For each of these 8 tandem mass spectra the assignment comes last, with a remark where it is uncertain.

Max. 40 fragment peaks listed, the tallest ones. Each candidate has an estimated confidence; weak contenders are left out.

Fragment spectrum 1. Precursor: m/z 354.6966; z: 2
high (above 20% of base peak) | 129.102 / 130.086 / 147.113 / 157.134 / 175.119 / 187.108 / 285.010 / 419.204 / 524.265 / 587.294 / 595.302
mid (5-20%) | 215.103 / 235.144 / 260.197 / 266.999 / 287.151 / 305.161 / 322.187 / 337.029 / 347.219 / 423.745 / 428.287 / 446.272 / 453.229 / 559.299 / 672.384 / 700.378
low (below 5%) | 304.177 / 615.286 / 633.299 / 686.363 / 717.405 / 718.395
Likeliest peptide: no reliable match
Precursor neutral mass: 707.379 Da

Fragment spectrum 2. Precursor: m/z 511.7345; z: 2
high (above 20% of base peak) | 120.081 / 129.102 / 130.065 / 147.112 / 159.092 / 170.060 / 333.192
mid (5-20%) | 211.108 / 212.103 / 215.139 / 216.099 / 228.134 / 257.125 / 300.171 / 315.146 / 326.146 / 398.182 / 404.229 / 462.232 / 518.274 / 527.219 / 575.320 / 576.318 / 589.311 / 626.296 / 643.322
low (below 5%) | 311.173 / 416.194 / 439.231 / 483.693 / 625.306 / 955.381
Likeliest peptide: unknown
Precursor neutral mass: 1021.454 Da

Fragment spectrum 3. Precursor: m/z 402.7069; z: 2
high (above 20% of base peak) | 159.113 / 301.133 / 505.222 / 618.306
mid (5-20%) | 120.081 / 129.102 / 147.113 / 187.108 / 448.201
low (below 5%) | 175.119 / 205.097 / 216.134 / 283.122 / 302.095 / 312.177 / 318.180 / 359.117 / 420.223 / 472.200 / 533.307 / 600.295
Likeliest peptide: unknown
Precursor neutral mass: 803.399 Da

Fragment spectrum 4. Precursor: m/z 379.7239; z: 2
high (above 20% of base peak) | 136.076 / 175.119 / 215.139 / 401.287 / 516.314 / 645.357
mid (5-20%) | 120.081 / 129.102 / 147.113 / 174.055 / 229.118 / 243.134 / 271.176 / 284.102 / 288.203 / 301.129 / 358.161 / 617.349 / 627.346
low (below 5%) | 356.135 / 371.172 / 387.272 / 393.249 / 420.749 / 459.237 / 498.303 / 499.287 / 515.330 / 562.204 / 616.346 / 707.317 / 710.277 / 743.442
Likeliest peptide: no reliable match
Precursor neutral mass: 757.433 Da

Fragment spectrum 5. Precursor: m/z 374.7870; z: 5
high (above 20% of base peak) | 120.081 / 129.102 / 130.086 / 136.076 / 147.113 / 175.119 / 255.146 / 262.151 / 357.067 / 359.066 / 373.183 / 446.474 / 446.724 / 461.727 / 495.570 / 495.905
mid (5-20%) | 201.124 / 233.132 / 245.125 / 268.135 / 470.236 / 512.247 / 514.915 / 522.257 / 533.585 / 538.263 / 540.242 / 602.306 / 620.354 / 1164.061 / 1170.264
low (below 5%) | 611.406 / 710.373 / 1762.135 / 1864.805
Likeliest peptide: not identified
Precursor neutral mass: 1868.899 Da

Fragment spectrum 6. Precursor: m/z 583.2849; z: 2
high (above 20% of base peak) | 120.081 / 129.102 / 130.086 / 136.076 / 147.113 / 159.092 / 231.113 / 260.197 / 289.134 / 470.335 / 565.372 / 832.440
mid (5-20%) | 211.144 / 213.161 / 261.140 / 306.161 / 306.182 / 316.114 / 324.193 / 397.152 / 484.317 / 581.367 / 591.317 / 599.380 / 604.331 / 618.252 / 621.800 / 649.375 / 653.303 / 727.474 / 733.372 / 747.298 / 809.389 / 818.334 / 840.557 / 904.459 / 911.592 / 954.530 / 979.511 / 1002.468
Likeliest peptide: no reliable match
Precursor neutral mass: 1164.555 Da

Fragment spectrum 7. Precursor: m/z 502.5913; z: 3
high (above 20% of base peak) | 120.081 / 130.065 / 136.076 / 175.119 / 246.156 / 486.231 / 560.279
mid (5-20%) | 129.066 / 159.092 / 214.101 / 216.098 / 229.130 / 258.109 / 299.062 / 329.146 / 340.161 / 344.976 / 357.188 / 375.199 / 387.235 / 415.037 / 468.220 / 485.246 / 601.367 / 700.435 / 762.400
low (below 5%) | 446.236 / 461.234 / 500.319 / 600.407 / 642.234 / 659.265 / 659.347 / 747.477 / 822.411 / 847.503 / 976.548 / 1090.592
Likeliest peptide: unknown
Precursor neutral mass: 1504.752 Da

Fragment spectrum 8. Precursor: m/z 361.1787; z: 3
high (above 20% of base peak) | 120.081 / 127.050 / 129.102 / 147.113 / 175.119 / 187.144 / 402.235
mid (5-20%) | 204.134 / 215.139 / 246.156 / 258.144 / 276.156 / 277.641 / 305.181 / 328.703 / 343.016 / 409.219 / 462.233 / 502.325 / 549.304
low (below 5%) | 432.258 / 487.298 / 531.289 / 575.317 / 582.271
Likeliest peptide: unassigned
Precursor neutral mass: 1080.514 Da

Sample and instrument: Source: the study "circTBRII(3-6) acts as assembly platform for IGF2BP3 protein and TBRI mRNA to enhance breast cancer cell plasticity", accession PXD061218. Sampled organism(s): Homo sapiens. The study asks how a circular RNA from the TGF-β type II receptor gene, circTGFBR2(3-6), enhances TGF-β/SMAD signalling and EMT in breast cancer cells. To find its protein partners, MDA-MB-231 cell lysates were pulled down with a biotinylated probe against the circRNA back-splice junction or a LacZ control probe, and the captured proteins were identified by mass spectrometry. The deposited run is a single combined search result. Experimental condition: strain: MDA-MB-231; material: cell lysate; extract: RNA pull-down with biotinylated antisense probe, on-bead tryptic digest. Peptides were produced with trypsin as the protease. The peptide ions were fragmented by HCD; the mass spectrometer was Orbitrap Exploris 480.